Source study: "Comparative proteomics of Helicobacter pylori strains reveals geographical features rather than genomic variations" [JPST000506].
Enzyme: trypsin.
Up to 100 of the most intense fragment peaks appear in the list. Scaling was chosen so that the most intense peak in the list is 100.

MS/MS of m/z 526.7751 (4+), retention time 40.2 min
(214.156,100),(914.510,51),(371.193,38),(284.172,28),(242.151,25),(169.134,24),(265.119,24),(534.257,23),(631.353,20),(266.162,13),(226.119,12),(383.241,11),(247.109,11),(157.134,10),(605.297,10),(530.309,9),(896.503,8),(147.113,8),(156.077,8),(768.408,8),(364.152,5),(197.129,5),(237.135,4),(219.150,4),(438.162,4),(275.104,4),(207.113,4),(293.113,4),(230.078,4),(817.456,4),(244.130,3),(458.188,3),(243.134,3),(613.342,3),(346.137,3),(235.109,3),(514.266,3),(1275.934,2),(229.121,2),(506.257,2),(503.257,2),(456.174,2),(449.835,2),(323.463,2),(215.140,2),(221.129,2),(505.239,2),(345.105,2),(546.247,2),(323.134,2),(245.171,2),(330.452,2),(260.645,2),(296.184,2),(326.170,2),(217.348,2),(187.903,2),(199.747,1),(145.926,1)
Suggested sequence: [Carbamidomethyl]-AIEYAIDNDKPSVTFVHK
Match confidence: 0.75
Observed mass: 2103.071 Da
Identified fragments: y1 (147.113); y2 (284.172); y3 (383.241); y4 (530.309); y5 (631.353); y7 (817.456); y8 (914.510); b2 (242.151); b3 (371.193); b4 (534.257); b5 (605.297); y2-H2O (266.162); y5-H2O (613.342); y8-H2O (896.503); a2 (214.156); internal YA-CO (207.113); internal IE-CO (215.140); internal DN (230.078); internal YA (235.109); internal VH (237.135); internal IE (243.134); internal DK (244.130); internal EY-CO (265.119); internal EY-H2O (275.104); internal EY (293.113); internal DND (345.105); internal EYA (364.152); internal IDND (458.188)